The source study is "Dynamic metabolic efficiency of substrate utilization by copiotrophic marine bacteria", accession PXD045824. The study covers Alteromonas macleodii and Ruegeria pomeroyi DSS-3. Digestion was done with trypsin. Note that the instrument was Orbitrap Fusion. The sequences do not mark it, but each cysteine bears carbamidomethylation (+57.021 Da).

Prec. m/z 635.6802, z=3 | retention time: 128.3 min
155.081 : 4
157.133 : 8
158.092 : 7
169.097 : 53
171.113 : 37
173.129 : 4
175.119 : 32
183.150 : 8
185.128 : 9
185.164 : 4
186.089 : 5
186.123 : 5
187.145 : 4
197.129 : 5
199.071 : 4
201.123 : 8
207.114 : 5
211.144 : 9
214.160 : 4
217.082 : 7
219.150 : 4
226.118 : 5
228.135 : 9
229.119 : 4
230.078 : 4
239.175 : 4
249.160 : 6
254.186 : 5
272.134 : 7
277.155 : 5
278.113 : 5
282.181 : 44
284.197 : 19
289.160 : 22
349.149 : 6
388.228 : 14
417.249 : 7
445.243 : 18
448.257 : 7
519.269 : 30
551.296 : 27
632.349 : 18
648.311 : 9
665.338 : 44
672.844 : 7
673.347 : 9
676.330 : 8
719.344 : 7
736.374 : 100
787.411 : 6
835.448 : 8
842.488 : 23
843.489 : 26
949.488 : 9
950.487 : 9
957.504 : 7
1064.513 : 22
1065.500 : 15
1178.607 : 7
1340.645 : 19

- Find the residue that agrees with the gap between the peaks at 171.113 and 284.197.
  Gap: 113.084 | Match: leucine or isoleucine (L/I) | Residue mass: 113.084

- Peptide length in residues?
  17 residues in total.

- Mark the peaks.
  y_1 +R	175.119
y_2 +N	289.160
y_3 +V	388.228
y_4 +Y	551.296
y_5 +N	665.338
y_6 +A	736.374
y_7 +V	835.448
y_8 +N	949.488
y_9 +D	1064.513
y_11 +YL	1340.645
b_2 +GI	171.113
b_3 +L	284.197
y_1-NH3	158.092
y_2-NH3	272.134
y_5-NH3	648.311
y_6-NH3	719.344
AI-CO internal	157.133
PA internal	169.097
LP-CO internal	183.150
AI internal	185.128
AN internal	186.089
LD-CO internal	201.123
LP internal	211.144
LD internal	229.119
DN internal	230.078
IY-CO internal	249.160
IY internal	277.155
NY internal	278.113
LPA internal	282.181
ANY internal	349.149
PAIY internal	445.243
y_8 M+1	950.487

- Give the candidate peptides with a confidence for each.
  GILPAIYLDNVANYVNR (firm)

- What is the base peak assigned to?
  The signal at m/z 736.374 corresponds to y_6, namely the last 6 residues (ANYVNR), charge 1+.